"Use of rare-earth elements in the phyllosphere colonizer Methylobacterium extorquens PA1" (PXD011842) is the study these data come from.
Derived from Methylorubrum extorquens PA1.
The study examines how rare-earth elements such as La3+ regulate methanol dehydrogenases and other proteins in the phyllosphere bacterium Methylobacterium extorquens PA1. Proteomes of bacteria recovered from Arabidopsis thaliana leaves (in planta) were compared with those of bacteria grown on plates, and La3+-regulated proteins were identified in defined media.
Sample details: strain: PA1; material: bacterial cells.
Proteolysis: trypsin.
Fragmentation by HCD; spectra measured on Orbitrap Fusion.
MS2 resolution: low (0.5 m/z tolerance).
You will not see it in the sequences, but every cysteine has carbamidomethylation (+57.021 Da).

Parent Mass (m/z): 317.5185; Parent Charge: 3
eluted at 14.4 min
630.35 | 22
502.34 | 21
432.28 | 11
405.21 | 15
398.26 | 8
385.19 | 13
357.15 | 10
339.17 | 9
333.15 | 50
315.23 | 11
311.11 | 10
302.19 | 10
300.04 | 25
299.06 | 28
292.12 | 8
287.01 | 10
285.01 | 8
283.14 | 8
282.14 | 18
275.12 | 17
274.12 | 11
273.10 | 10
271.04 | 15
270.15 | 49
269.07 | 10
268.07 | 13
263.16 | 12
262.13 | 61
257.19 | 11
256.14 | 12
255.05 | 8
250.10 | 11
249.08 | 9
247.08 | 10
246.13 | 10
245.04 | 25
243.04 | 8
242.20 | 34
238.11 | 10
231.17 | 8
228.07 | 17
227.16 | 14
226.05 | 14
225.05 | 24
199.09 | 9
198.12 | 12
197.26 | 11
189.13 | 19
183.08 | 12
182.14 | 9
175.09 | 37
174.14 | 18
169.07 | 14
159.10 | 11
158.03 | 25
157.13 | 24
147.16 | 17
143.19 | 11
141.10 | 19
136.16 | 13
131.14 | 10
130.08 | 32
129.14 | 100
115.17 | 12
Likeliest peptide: KYINVASR
P(correct): 0.99
Modifications: none; Monoisotopic mass: 949.5345 Da; Backbone bonds with an ion: 6 of 7; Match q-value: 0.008; Protein match: PTS fructose transporter subunit IIA (BK022_20445, A0A1S1P2A8); Taxon: Methylorubrum extorquens; Neutral mass: 949.534 Da
Assignments: immonium Y 136.16, y1 175.09, y2 262.13, b2-H2O or y5^2 274.12, b2 292.12, y3 333.15, b3 405.21, y4 432.28